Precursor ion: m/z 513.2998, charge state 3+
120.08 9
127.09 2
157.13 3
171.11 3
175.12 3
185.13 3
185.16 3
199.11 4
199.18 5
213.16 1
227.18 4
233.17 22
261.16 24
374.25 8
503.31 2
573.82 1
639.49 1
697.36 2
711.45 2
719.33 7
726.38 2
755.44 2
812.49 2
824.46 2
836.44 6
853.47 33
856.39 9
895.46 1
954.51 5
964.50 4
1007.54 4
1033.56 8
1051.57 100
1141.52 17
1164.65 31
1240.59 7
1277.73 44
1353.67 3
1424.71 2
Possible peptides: {"FIILPTPSSPRPGR": 0.90}
PTMs: none; Molecular formula: C71H116N20O18; Monoisotopic mass: 1536.8776 Da; Precursor error: -0.0 ppm; Explained intensity: 80%; Backbone bonds with an ion: 6 of 13; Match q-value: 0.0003; From protein: Uncharacterized protein LOC113503390 (LOC113503390, A0A7E5WL96); Organism: Trichoplusia ni; Precursor neutral mass: 1536.878 Da; Order taken from the database: F1-I2, P7-G13
Ions assigned:
- 120.08: imm(F)
- 171.11: int PT-CO
- 175.12: y1+
- 199.11: int PT
- 199.18: int II-CO
- 227.18: int II
- 233.17: a2+
- 261.16: b2+
- 374.25: b3+
- 573.82: y11-H2O++
- 836.44: y8-NH3+
- 853.47: y8+
- 954.51: y9+
- 1033.56: y10-H2O+
- 1051.57: y10+
- 1164.65: y11+
- 1277.73: y12+

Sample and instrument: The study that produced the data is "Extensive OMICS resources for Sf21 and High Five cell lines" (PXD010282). The study covers Spodoptera frugiperda and Trichoplusia ni. Sample details: strain: High Five; material: cells; extract: tryptic peptides, high pH reversed-phase prefractionated; method: MaxQuant Andromeda peak list, HCD FTMS. The proteins underwent trypsin digestion. Processing: isotope clusters collapsed and converted to charge 1; other peaks left as measured.